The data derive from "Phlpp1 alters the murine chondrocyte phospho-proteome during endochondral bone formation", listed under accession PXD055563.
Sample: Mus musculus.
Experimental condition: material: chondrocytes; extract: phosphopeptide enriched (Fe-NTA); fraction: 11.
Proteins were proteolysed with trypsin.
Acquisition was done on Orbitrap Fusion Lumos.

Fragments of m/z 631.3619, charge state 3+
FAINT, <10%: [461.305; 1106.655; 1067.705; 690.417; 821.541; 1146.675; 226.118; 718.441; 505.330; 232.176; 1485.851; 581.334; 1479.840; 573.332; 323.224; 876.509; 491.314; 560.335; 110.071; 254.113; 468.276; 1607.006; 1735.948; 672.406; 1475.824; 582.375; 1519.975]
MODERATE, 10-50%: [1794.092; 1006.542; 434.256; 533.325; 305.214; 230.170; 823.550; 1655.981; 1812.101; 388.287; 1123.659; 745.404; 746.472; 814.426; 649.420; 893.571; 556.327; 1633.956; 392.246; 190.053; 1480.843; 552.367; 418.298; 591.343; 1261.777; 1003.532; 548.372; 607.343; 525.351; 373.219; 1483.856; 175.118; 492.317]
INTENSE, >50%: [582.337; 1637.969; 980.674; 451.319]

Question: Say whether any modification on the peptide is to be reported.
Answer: Yes. Modification(s): a TMTpro tag on the N-terminus, phosphorylation on S5, a TMTpro tag on K7 and a TMTpro tag on K8.

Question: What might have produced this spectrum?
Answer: (tmtpro)-EVPDS(ph)PK(tmtpro)K(tmtpro)
Estimated probability: 99%
Alternative assignments: none found

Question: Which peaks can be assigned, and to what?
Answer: 305.214 = tag ion; 434.256 = b1; 451.319 = y1; 505.330 = a2; 525.351 = y4-H3PO4^2; 533.325 = b2; 745.404 = b4; 814.426 = b5-H3PO4; 980.674 = y3; 1261.777 = y6-H3PO4

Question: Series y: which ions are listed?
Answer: y1 and y3.